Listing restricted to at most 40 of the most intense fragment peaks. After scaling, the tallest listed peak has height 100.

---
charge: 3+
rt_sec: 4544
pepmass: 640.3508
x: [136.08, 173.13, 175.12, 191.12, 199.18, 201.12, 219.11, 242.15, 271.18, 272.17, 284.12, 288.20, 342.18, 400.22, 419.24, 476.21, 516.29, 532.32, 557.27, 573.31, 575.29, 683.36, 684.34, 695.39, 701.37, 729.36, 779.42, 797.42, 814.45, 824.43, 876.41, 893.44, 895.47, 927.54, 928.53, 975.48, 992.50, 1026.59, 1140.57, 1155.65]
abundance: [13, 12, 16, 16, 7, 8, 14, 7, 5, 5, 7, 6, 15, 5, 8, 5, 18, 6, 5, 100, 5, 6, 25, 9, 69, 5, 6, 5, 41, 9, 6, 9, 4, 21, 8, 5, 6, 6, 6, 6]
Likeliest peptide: FASSTVK(carb)EVLLQGGGNIR
Confidence: strong
PTMs: carbamylation on K7 | Calculated monoisotopic mass: 1918.0272 Da | Cleavages seen: 10 of 17 | Taxon: Dreissena polymorpha
Annotation: 175.12 (y1), 288.20 (y2), 516.29 (y5), 573.31 (y6), 701.37 (y7), 814.45 (y8), 927.54 (y9), 1026.59 (y10), 1155.65 (y11), 219.11 (b2), 893.44 (b8), 992.50 (b9), 271.18 (y2-NH3), 684.34 (y7-NH3), 797.42 (y8-NH3), 476.21 (b5-H2O), 575.29 (b6-H2O), 876.41 (b8-NH3), 975.48 (b9-NH3), 191.12 (a2), 173.13 (internal TV-CO), 201.12 (internal TV), 242.15 (internal LQ), 342.18 (internal GGNI), 400.22 (internal VK(carb)E)

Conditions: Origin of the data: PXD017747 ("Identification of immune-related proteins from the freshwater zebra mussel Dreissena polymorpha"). Sample from Dreissena polymorpha. Digestion protease: trypsin. The spectra were recorded on Q Exactive HF.